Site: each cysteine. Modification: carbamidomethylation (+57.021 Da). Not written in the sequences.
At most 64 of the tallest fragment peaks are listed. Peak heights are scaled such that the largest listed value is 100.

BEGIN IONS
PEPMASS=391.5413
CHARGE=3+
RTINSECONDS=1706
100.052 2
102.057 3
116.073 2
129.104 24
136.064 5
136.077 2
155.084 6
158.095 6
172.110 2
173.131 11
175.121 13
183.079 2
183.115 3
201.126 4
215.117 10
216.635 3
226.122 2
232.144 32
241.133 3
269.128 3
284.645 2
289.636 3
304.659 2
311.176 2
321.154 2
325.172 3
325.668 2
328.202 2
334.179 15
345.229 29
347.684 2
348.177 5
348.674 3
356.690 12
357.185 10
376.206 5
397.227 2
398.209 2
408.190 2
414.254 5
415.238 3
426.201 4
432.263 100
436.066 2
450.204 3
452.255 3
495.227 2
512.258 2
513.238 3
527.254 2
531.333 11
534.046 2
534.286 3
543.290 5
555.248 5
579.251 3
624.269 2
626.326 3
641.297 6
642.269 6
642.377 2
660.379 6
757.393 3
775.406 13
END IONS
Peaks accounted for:
102.057 → imm. E
158.095 → y1-17
173.131 → int(SL-28)
175.121 → y1
183.115 → int(SL-18)
201.126 → int(SL)
215.117 → y2-17
216.635 → y4^2
232.144 → y2
328.202 → y3-17
345.229 → y3
398.209 → b4
414.254 → y4-18
415.238 → y4-17
432.263 → y4
452.255 → y8^2
495.227 → b5-18
513.238 → b5
531.333 → y5
624.269 → b6-18
660.379 → y6
757.393 → y7-18
775.406 → y7
Peptide: N(-nh3)TAKDEVSLGR [65%] / anything else [35%]
Observed mass: 1171.602 Da

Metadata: Sample conditions: material: bacterial cells; medium: meat simulation medium; time: exponential growth phase. Digested with trypsin. Mass spectrometer Q Exactive HF-X, fragmentation HCD.